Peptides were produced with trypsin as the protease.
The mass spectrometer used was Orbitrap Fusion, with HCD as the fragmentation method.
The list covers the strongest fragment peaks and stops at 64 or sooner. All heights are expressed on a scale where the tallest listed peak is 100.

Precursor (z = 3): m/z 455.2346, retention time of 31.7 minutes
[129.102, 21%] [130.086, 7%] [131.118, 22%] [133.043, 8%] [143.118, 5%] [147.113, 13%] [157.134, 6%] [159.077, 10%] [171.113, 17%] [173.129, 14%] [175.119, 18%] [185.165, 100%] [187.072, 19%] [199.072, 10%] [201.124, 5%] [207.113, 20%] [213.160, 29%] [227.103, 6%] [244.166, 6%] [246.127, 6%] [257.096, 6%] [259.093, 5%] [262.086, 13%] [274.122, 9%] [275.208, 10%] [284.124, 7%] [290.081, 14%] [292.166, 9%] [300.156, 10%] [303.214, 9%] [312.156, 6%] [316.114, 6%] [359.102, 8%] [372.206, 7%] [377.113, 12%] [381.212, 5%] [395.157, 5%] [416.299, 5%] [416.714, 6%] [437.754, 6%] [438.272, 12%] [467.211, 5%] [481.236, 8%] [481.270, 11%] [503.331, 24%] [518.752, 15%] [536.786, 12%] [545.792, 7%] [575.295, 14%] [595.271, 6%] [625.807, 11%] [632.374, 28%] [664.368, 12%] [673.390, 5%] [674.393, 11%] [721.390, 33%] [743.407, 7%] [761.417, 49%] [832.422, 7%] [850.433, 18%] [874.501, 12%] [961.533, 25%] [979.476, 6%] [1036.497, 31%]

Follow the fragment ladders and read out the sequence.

The neutral mass is 1362.682 Da for the 3+ precursor at m/z 455.2346.

Start at 19.018 (water plus a proton) and follow the y series from the C-terminus:
y1 175.119: +156.101 = R
y2 303.214: +128.095 = K
y3 416.299: +113.085 = L/I
y4 503.331: +87.032 = S
y5 632.374: +129.043 = E
y6 761.417: +129.043 = E
y7 874.501: +113.084 = L/I
y8 961.533: +87.032 = S
What remains between the final y ion and the whole peptide (MH+)? 402.16 = an open gap

So far the sequence reads (402.16 Da)SLEESLKR, with masses in place of the unread parts. I and L are not distinguished.

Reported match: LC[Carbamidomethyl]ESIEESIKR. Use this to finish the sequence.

402.16: LC[Carbamidomethyl]E, 402.157 by calculation
Whole peptide: calculated 1362.681 Da, measured 1362.682.

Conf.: very high
What each peak is: y(6) = 761.417, y(5) = 632.374, y(8) = 961.533, y(4) = 503.331, y(1) = 175.119, y(7) = 874.501, y(9)-H2O++ = 536.786, int. C[Carbamidomethyl]ES = 377.113, y(10)++ = 625.807, y(8)++ = 481.270, b(2) = 274.122, y(2) = 303.214, imm(C(cam)) = 133.043, int. C[Carbamidomethyl]ES-H2O = 359.102, y(6)-H2O = 743.407, y(6)-H2O++ = 372.206, y(9)++ = 545.792, y(7)++ = 437.754, a(2) = 246.127, y(3) = 416.299, y(6)++ = 381.212
Apparently also in the isolation window: LVLGEEGPEYKK (3+, m/z 454.58): y(1) = 147.113, b(2) = 213.160, y(2) = 275.208, y(3) = 438.272, y(5) = 664.368, y(6) = 721.390, y(7) = 850.433, y(8) = 979.476, y(9) = 1036.497